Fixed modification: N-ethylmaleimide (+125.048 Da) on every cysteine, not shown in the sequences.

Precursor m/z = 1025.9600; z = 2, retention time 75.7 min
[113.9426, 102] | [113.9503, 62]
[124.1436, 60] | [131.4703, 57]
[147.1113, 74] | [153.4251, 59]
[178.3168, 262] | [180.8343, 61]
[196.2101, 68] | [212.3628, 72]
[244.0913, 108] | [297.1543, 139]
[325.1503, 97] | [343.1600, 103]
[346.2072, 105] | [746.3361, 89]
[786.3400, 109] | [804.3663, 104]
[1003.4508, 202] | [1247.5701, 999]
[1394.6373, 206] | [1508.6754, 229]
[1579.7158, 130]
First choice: ENVEANFPFADAANSCVK
Assignment confidence: secure
Not ruled out: none
Modified residues: only the fixed ones
Molecular formula: C89H131N23O31S
Calculated mass: 2049.9102 Da
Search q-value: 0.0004
Labelled peaks:
* 1247.57 = y11
* 1508.68 = y13
* 1394.64 = y12
* 1003.45 = y9
* 1579.72 = y14
* 786.34 = b7-H2O
* 244.09 = b2
* 343.16 = b3
* 325.15 = b3-H2O
* 746.34 = y6
* 147.11 = y1

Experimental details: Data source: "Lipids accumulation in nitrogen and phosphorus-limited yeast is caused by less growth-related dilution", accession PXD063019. The study covers Yarrowia lipolytica and Rhodotorula toruloides. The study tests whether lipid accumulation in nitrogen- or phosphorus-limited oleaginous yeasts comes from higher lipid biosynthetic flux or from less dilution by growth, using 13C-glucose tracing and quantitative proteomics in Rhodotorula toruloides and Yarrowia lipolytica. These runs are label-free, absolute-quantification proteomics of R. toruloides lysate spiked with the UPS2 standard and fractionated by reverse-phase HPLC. The sample: strain: IFO0880; material: cells; method: label-free data-dependent acquisition, Orbitrap Fusion Lumos. Proteins were proteolysed with trypsin. Fragmentation type: HCD.